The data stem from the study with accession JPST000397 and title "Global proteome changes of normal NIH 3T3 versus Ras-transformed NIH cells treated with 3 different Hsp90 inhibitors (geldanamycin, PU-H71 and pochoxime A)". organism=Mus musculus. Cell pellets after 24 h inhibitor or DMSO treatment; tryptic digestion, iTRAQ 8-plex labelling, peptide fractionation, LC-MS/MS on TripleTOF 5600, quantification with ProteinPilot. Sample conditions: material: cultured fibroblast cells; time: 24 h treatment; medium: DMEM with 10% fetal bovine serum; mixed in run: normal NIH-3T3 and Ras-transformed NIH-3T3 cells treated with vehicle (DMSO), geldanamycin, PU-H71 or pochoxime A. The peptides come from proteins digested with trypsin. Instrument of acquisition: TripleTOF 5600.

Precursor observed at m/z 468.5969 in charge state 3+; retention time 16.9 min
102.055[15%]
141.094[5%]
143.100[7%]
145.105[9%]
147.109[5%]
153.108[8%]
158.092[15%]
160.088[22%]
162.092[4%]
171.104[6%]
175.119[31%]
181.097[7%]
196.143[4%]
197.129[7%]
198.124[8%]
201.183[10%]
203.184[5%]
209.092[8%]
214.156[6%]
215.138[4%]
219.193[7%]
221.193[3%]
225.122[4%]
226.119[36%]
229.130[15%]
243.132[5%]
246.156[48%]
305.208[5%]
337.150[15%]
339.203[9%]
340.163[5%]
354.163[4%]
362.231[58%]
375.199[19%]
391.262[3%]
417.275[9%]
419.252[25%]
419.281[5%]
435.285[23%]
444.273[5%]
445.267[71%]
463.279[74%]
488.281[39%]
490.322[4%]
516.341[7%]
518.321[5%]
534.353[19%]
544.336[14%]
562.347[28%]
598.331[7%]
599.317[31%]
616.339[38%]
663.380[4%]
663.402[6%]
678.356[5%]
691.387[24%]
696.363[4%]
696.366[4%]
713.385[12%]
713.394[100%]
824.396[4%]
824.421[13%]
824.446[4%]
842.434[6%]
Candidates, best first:
* [iTRAQ8plex]-GTVEPQLEAR | 99%
Formula: C53[13C]7H102N17[15N]O20
Mass error: -2.4 ppm
Backbone bonds with an ion: 9 of 9
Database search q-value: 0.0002
Annotation: 102.06 (immonium E); 158.09 (y1-17); 175.12 (y1); 198.12 (int(PQ-28)); 215.14 (int(LE-28)); 225.12 (int(LE-18)); 226.12 (int(PQ)); 229.13 (y2-17); 243.13 (int(LE)); 246.16 (y2); 339.20 (int(PQL)); 362.23 (b1); 375.20 (y3); 435.29 (a2); 445.27 (b2-18); 463.28 (b2); 488.28 (y4); 534.35 (a3); 544.34 (b3-18); 562.35 (b3); 598.33 (y5-18); 599.32 (y5-17); 616.34 (y5); 691.39 (b4); 696.37 (y6-17); 713.39 (y6); 824.42 (y7-18); 842.43 (y7)